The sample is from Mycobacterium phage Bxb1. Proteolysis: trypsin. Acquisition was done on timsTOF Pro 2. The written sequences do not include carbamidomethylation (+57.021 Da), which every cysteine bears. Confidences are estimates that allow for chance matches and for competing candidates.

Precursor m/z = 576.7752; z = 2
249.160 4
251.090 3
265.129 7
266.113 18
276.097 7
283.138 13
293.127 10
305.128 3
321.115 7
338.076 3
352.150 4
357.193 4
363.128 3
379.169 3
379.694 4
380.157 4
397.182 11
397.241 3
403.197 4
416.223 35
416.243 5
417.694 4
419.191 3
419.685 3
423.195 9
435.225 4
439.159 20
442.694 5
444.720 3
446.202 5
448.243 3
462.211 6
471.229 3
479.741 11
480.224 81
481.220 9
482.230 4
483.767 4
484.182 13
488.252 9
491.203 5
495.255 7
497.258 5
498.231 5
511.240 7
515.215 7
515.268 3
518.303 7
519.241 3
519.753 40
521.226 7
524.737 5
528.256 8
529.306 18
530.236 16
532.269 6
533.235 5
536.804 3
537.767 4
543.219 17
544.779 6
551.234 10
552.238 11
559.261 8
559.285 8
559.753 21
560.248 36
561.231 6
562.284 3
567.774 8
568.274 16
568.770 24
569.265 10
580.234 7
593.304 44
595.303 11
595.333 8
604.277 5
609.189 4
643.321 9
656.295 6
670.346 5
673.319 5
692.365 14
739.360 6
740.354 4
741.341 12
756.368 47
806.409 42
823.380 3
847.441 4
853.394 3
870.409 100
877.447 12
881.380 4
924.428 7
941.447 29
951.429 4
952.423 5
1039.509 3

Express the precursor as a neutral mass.
1151.536 Da, calculated as (m/z − 1.00728) × 2.

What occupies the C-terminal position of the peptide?
Arginine, symbol R.

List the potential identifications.
NPANYLGTM[Oxidation]R - 99%

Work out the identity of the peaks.
b3-H2O (265.129), b3-NH3 (266.113), b3 (283.138), y2-NH3 (305.128), b4-H2O (379.169), b4-NH3 (380.157), b4 (397.182), y4-CH4SO (416.223), internal LGTM[Oxidation] (419.191), y3 (423.195), internal YLGT (435.225), internal PANY (446.202), y4-H2O (462.211), y8++ (471.229), y4 (480.224), y9-NH3++ (511.240), y9++ (519.753), y5-CH4SO (529.306), b5-NH3 (543.219), parent-CH4SO++ (544.779), internal PANYL (559.285), b5 (560.248), parent-H2O++ (567.774), y5 (593.304), b6-NH3 (656.295), b6 (673.319), y6-CH4SO (692.365), y6 (756.368), y7-CH4SO (806.409), y7-NH3 (853.394), y7 (870.409), y8-CH4SO (877.447), y8-NH3 (924.428), y8 (941.447)

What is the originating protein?
Major capsid protein (14, Q9B0A7), residues 105 to 114.

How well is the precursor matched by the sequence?
m/z (calc) = 576.7769; error = -3.0 ppm.

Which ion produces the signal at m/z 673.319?
m/z 673.319 is assigned as b6, that is, the first 6 residues (NPANYL), charge 1+.